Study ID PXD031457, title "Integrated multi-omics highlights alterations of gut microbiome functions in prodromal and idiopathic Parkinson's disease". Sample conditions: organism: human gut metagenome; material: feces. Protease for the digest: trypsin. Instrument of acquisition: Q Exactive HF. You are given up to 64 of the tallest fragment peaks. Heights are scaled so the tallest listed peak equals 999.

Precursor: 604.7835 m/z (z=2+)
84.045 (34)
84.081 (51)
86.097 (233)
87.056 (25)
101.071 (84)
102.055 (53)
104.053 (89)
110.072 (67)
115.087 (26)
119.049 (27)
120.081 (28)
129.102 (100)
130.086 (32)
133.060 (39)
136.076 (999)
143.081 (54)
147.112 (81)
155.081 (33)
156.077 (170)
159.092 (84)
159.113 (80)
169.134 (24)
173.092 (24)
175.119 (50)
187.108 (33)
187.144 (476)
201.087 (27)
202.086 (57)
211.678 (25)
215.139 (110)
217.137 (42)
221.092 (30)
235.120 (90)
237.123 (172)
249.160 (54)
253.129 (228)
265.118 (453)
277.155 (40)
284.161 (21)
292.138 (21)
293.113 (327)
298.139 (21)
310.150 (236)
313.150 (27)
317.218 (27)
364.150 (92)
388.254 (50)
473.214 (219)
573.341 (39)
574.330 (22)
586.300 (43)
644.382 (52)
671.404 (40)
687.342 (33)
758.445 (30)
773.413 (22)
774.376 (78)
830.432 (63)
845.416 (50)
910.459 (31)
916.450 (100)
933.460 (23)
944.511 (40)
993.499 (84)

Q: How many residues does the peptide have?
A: 11 amino acid residues.

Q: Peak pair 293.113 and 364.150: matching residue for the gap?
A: The gap equals 71.037 and corresponds to alanine (A), which has a residue mass of 71.037.

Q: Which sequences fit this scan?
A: YEAASTIYGPH (prob. 85%); alternatively YEAASTLYGPH (prob. 10%)
These differ only by I and L, which have the same mass.

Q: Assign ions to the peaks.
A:
- 84.05: immonium E-H2O
- 86.10: immonium L/I
- 102.06: immonium E
- 110.07: immonium H
- 115.09: internal AA-CO
- 136.08: immonium Y
- 143.08: internal AA
- 155.08: internal GP
- 156.08: y1
- 173.09: internal EA-CO
- 187.14: internal TI-CO
- 201.09: internal EA
- 215.14: internal TI
- 221.09: internal YG
- 235.12: y2-H2O
- 249.16: internal IY-CO
- 253.13: y2
- 265.12: a2
- 277.16: internal IY
- 292.14: y3-H2O
- 293.11: b2
- 310.15: y3
- 364.15: b3
- 473.21: y4
- 586.30: y5
- 687.34: y6
- 774.38: y7
- 845.42: y8
- 916.45: y9